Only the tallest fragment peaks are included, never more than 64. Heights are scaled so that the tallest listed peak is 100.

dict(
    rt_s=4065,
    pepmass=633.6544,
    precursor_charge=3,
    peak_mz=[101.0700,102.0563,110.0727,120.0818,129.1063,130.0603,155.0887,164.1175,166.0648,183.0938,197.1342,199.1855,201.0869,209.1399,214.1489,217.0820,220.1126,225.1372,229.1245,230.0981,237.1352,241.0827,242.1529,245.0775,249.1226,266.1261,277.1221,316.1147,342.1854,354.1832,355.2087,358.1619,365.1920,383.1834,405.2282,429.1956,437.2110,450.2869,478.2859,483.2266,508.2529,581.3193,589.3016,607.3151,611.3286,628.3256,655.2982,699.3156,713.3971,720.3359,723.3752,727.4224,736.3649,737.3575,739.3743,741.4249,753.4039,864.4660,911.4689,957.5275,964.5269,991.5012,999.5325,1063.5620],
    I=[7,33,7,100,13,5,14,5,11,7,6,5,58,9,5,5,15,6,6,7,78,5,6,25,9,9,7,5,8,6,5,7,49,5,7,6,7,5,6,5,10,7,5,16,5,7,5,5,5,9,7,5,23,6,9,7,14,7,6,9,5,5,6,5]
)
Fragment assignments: 101.0700: imm(Q); 102.0563: imm(E); 110.0727: imm(H); 120.0818: imm(F); 201.0869: y2-H2O; 209.1399: a2; 217.0820: int(DE-CO); 237.1352: b2; 242.1529: int(QL); 245.0775: int(DE); 266.1261: int(HQ); 316.1147: int(DEA); 358.1619: int(IDE); 365.1920: b3; 437.2110: y4; 450.2869: a4; 478.2859: b4; 508.2529: int(HQLE); 589.3016: b5-H2O; 607.3151: b5; 723.3752: b12-NH3^2+; 736.3649: b6; 864.4660: b7
Matches:
1. VHQLEEKQLIDEAFEA (90%)
Molecular formula: C84H131N21O29
Calculated monoisotopic mass: 1897.9422 Da
Precursor mass error: -0.4 ppm
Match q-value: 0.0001
Source protein: 2-oxoglutarate dehydrogenase E1/E2 component (odhA, Q8NRC3)
Organism: Corynebacterium glutamicum
Observed mass: 1897.941 Da
Order not fixed by the main ion series: V1-H2, Q8-E12, A13-A16

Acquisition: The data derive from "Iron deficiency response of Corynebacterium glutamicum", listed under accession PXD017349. The material is from Corynebacterium glutamicum ATCC 13032. Sample details: strain: ATCC 13032; genotype: wild type; material: cells; medium: glucose minimal medium; time: late exponential phase; treatment: regular iron; dose: 36 µM iron. The protease used was trypsin. Spectra from TripleTOF 6600.